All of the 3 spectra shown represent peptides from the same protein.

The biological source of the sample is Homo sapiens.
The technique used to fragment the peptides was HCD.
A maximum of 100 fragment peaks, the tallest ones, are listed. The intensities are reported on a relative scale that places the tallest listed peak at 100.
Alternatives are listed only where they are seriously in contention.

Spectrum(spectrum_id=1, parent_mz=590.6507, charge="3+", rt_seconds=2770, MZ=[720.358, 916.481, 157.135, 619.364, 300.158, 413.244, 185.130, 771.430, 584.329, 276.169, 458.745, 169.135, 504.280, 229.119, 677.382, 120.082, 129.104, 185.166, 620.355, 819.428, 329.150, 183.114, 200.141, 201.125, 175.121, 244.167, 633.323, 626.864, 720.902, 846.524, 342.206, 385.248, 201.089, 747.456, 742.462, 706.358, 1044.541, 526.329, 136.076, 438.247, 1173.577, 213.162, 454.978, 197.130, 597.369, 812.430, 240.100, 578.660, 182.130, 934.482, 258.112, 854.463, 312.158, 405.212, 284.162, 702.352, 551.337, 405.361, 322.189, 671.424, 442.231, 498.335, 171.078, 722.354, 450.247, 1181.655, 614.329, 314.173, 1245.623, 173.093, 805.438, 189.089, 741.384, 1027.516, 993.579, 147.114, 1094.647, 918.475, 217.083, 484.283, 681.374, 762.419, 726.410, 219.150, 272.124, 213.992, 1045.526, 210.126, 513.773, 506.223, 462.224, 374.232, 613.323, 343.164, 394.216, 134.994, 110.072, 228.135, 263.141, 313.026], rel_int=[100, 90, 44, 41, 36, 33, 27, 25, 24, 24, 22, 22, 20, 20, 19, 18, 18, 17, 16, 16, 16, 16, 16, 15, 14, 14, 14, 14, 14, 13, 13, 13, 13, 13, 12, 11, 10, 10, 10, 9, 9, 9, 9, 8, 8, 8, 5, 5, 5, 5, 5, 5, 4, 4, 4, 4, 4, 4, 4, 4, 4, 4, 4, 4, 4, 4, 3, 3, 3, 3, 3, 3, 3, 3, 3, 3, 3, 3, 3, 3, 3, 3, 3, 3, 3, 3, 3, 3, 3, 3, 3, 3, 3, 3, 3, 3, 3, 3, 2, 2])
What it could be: {"AIDLIAEQPVSEVETR": "99%"}
Peak annotations: {"157.135": "a2", "169.135": "internal PV-CO", "173.093": "internal AE-CO", "175.121": "y1", "185.130": "b2", "189.089": "internal SE-CO", "197.130": "internal PV", "201.089": "internal AE", "201.125": "internal ID-CO", "217.083": "internal SE", "229.119": "internal ID", "240.100": "internal EQ-H2O", "258.112": "internal EQ", "276.169": "y2", "284.162": "internal PVS", "300.158": "b3", "314.173": "internal IAE", "329.150": "internal AEQ", "342.206": "internal IDL", "385.248": "a4", "405.212": "y3", "413.244": "b4", "442.231": "internal IAEQ", "458.745": "y8(2+)", "498.335": "a5", "504.280": "y4", "513.773": "y9-H2O(2+)", "526.329": "b5", "597.369": "b6", "633.323": "y5", "702.352": "y6-H2O", "720.358": "y6", "726.410": "b7", "819.428": "y7", "854.463": "b8", "916.481": "y8", "1027.516": "y9-NH3", "1044.541": "y9", "1173.577": "y10"}

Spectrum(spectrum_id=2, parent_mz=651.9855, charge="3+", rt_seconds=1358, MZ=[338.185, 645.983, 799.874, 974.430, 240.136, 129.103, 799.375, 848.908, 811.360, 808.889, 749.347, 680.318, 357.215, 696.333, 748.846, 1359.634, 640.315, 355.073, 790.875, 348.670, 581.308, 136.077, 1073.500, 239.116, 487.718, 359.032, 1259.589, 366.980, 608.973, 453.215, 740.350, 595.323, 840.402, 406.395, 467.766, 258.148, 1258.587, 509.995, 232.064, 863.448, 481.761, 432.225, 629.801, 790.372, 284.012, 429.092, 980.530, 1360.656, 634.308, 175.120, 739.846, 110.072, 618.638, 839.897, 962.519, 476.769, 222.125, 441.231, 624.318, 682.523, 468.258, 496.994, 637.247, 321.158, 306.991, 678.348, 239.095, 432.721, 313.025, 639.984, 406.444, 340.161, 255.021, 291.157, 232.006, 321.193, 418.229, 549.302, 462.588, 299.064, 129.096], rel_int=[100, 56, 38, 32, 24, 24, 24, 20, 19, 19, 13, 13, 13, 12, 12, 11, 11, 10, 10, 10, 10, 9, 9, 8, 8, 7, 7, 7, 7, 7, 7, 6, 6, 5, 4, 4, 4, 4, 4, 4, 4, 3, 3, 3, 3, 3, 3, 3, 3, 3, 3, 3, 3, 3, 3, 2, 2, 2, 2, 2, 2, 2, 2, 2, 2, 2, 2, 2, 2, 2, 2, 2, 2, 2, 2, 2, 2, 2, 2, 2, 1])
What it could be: {"EKVTHTGQVYDDKDYR": "99%"}
Peak annotations: {"110.072": "immonium H", "136.077": "immonium Y", "175.120": "y1", "239.116": "internal TH", "240.136": "b2-H2O", "258.148": "b2", "291.157": "y4(2+)", "321.158": "y2-NH3", "338.185": "y2", "340.161": "y5-NH3(2+)", "348.670": "y5(2+)", "357.215": "b3", "432.225": "b8-H2O(2+)", "432.721": "b8-NH3(2+)", "441.231": "b8(2+)", "453.215": "y3", "481.761": "b9-H2O(2+)", "487.718": "y7(2+)", "581.308": "y4", "595.323": "b5", "608.973": "y15(3+)", "629.801": "b11(2+)", "645.983": "parent-H2O(3+)", "680.318": "y11(2+)", "696.333": "y5", "739.846": "y12-H2O(2+)", "748.846": "y12(2+)", "749.347": "y12(2+) M+1", "790.372": "y13-H2O(2+)", "799.375": "y13(2+)", "799.874": "b14-H2O(2+)", "808.889": "b14(2+)", "811.360": "y6", "839.897": "y14-H2O(2+)", "840.402": "y14-NH3(2+)", "848.908": "y14(2+)", "863.448": "b8-H2O", "962.519": "b9-H2O", "974.430": "y7", "980.530": "b9", "1073.500": "y8", "1258.587": "y10", "1359.634": "y11"}

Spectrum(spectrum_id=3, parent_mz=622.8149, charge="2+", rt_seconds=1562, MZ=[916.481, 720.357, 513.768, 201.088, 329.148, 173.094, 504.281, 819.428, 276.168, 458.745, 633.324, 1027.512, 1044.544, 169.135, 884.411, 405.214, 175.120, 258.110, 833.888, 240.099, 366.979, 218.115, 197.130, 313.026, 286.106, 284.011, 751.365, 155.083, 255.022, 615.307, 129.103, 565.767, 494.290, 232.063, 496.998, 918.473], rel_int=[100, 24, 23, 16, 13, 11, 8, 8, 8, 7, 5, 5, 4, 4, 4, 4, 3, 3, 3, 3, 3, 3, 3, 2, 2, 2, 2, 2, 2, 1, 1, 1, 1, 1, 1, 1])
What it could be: {"AEQPVSEVETR": "99%"}
Peak annotations: {"169.135": "internal PV-CO", "173.094": "a2", "175.120": "y1", "197.130": "internal PV", "201.088": "b2", "240.099": "internal EQ-H2O", "258.110": "internal EQ", "276.168": "y2", "329.148": "b3", "405.214": "y3", "458.745": "y8(2+)", "504.281": "y4", "513.768": "y9-H2O(2+)", "633.324": "y5", "720.357": "y6", "819.428": "y7", "916.481": "y8", "1027.512": "y9-NH3", "1044.544": "y9"}

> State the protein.
NADH dehydrogenase [ubiquinone] iron-sulfur protein 6, mitochondrial (NDUFS6, O75380).

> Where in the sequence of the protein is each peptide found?
EKVTHTGQVYDDKDYR (37-52), AIDLIAEQPVSEVETR (68-83), AEQPVSEVETR (73-83).

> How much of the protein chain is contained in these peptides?
32 out of 124 residues (26%).